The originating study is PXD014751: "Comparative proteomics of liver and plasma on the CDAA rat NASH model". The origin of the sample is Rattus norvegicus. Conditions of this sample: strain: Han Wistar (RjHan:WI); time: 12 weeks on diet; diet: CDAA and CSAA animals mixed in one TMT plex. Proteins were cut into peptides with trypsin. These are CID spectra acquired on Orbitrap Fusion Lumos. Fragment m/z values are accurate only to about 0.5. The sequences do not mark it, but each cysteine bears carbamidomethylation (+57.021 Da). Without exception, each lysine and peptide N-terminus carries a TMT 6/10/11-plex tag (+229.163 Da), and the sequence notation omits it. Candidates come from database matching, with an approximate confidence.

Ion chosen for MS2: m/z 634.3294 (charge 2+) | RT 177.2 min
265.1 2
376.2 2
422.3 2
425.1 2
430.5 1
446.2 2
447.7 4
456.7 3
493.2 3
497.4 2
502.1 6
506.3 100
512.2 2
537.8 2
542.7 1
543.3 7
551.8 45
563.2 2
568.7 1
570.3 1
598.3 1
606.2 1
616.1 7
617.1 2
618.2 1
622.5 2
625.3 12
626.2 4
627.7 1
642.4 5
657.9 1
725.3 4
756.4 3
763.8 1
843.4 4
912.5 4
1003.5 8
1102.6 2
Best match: EAIVNSCVF (0.99)
Mods: only the fixed ones | Theoretical neutral mass: 1266.6481 Da | Mass error: -3.0 ppm | Explained intensity: 20% | Cleavages seen: 6 of 8 | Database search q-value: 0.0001 | Precursor neutral mass: 1266.644 Da
Interpreted peaks: 265.1 (y2), 425.1 (y3), 512.2 (y4), 725.3 (y6), 543.3 (b3), 642.4 (b4), 756.4 (b5), 843.4 (b6), 1003.5 (b7), 1102.6 (b8), 625.3 (p-H2O 2+)